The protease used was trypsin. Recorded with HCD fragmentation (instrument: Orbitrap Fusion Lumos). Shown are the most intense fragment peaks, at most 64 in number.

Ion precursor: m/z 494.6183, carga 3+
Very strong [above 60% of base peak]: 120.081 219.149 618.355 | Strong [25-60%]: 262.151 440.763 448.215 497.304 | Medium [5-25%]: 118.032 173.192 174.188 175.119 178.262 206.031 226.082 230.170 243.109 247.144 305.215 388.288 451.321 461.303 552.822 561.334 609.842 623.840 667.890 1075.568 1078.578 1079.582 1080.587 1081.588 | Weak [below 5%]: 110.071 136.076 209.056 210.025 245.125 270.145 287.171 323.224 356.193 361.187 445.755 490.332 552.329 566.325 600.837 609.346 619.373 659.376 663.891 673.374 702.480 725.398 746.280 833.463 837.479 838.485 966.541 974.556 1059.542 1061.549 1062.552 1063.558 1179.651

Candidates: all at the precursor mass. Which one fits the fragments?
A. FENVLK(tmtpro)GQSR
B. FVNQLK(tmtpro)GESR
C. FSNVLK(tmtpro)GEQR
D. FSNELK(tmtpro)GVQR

Choice B (FVNQLK(tmtpro)GESR).

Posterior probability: 99%
Peak labels:
175.119 → y1
262.151 → y2
448.215 → y4
440.763 → y5(2+)
497.304 → y6(2+)
561.334 → y7(2+)
618.355 → y8(2+)
667.890 → y9(2+)
247.144 → b2
361.187 → b3
245.125 → y2-NH3
552.329 → y7-H2O(2+)
552.822 → y7-NH3(2+)
609.346 → y8-H2O(2+)
609.842 → y8-NH3(2+)
659.376 → y9-NH3(2+)
219.149 → a2
243.109 → internal NQ
356.193 → internal NQL
490.332 → internal K(tmtpro)G
619.373 → internal K(tmtpro)GE
120.081 → immonium F
305.215 → tag ion